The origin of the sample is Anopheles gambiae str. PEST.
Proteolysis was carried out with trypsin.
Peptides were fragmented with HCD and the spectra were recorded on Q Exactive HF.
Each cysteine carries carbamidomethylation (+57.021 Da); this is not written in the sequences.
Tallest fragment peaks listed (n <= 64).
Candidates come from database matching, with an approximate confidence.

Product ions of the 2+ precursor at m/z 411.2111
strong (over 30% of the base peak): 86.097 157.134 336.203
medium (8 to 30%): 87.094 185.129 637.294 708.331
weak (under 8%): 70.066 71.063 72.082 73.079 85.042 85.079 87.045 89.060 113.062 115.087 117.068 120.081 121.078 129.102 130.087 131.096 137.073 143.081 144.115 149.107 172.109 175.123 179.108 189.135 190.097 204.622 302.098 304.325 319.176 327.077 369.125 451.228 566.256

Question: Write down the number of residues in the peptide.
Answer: Residue count: 7.

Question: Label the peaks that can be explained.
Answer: Imm-L/I = 86.097; y2 = 336.203; a2 = 157.134; b2 = 185.129; y5 = 637.294; y6 = 708.331; y3 = 451.228; y1-17 = 172.109; y2-17 = 319.176; y4 = 566.256; Imm-F = 120.081; int(ADD) = 302.098; int(AA-28) = 115.087; int(AA) = 143.081; y1 = 189.135

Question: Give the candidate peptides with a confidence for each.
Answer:
* LAADDFR[+14.0157] | fairly confident, 90%